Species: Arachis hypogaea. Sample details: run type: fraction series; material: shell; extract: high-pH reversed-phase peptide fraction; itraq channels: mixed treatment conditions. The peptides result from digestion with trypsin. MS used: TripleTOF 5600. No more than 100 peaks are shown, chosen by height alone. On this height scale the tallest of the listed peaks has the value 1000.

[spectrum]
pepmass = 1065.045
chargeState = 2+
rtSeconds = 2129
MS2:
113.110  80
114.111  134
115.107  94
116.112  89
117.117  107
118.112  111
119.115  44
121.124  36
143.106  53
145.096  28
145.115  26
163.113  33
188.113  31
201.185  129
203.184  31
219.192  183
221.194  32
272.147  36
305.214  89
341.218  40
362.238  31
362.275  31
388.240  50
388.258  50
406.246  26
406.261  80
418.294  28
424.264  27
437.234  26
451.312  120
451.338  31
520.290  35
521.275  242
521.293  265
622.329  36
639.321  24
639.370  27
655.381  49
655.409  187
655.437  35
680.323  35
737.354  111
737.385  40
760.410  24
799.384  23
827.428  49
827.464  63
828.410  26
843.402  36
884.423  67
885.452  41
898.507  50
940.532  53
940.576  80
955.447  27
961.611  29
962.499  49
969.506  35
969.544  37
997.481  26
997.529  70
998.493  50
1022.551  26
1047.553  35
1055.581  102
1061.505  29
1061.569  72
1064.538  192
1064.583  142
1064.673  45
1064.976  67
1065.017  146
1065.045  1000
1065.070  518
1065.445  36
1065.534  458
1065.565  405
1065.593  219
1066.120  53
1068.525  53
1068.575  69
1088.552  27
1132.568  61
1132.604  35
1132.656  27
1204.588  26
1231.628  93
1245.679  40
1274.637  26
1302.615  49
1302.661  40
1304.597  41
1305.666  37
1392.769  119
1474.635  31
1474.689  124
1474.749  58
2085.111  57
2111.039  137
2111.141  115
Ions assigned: 451.312 y1 +K[+304.2054] | 655.409 y3 +GF | 827.464 y5 +GD | 898.507 y6 +A | 1061.569 y7 +Y | 1132.604 y8 +A | 1245.679 y9 +L | 1392.769 y10 +F | 406.261 b1 +[+304.2054]-T | 521.293 b2 +N[+0.9840] | 622.329 b3 +T | 737.354 b4 +D | 884.423 b5 +F | 997.529 b6 +L | 1068.575 b7 +A | 1231.628 b8 +Y | 1302.661 b9 +A | 1474.689 b11 +GD | 1065.070 parent++ | 305.214 tag ion | 113.110 reporter | 114.111 reporter | 115.107 reporter | 116.112 reporter | 117.117 reporter | 118.112 reporter | 119.115 reporter | 1065.565 parent++ isotope
Interpretation: [+304.2054]-TN[+0.9840]TDFLAYAGDGFK[+304.2054]
How sure: 99%
Alternative assignments: none found
Mods: an iTRAQ 8-plex tag on the N-terminus, deamidation on N2 and an iTRAQ 8-plex tag on K14
Chemical formula: C83[13C]14H145N21[15N]2O30
Theoretical neutral mass: 2128.0938 Da
Explained intensity: 38%
Bonds covered: 11 of 13
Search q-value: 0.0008
From protein: 23 kDa subunit of oxygen evolving system of photosystem II (Ahy_A07g031437, A0A445C3V2)
Position in protein: 87-100
Organism: Arachis hypogaea
Observed mass: 2128.075 Da
Residues whose order the peaks leave open: G10-D11, G12-F13